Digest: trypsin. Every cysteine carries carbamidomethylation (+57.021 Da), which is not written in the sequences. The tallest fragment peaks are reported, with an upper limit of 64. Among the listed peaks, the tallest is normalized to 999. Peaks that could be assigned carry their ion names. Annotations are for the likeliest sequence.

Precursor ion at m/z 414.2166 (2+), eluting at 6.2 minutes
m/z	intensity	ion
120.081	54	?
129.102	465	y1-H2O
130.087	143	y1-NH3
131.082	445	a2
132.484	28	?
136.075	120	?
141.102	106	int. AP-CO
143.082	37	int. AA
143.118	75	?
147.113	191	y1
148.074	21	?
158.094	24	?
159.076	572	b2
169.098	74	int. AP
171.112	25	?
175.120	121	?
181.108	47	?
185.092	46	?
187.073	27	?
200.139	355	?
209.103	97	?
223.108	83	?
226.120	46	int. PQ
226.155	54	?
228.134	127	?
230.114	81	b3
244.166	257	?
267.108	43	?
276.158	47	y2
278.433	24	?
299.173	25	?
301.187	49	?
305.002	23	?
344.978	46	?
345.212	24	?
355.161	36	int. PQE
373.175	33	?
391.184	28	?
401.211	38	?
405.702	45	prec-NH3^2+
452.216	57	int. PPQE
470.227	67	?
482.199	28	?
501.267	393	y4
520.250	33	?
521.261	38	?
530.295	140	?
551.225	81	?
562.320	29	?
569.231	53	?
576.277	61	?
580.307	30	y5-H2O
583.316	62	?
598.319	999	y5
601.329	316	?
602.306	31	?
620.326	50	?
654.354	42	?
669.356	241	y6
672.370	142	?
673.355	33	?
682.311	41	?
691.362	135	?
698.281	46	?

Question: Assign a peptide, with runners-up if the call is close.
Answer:
1. SAAPPQEK [99%]
Likely co-fragmented peptide: HESGASIK (2+), giving b2 267.108, b5 482.199, y6 562.320, b6 569.231, b7 682.311, y7 691.362